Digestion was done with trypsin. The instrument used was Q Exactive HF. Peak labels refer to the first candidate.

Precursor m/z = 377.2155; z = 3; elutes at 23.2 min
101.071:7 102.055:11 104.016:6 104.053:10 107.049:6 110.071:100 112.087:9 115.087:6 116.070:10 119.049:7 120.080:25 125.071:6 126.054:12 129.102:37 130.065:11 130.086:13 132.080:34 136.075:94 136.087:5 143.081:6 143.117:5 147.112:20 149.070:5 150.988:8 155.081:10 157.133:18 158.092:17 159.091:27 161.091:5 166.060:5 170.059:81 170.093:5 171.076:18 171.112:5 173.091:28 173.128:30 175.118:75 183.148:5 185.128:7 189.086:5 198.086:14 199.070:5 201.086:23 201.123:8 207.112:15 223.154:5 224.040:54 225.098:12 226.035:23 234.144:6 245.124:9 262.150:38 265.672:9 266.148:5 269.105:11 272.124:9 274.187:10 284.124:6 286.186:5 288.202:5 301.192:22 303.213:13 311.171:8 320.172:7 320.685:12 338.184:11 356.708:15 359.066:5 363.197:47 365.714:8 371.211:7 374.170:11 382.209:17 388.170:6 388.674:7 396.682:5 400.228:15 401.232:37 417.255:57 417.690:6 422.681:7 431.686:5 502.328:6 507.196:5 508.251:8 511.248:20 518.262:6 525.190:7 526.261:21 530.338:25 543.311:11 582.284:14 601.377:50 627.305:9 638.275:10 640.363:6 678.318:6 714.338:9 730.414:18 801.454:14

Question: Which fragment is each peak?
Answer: 175.118: y1 | 303.213: y2 | 417.255: y3 | 530.338: y4 | 265.672: y4 2+ | 601.377: y5 | 301.192: y5 2+ | 730.414: y6 | 365.714: y6 2+ | 801.454: y7 | 401.232: y7 2+ | 158.092: y1-NH3 | 286.186: y2-NH3 | 400.228: y3-NH3 | 356.708: y6-H2O 2+ | 198.086: b2-H2O | 199.070: b2-NH3 | 311.171: b3-H2O | 382.209: b4-H2O | 511.248: b5-H2O | 582.284: b6-H2O | 101.071: a1 | 371.211: precursor-H2O 3+ | 272.124: AEA internal | 102.055: immonium E | 112.087: immonium R-NH3

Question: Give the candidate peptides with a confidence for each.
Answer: QSIAEAINKR (99%)
Likely also present: WMHSLHSTYTSR (4+, m/z 377.18): 262.150: y2 | 363.197: y3 | 526.261: y4 | 627.305: y5 | 714.338: y6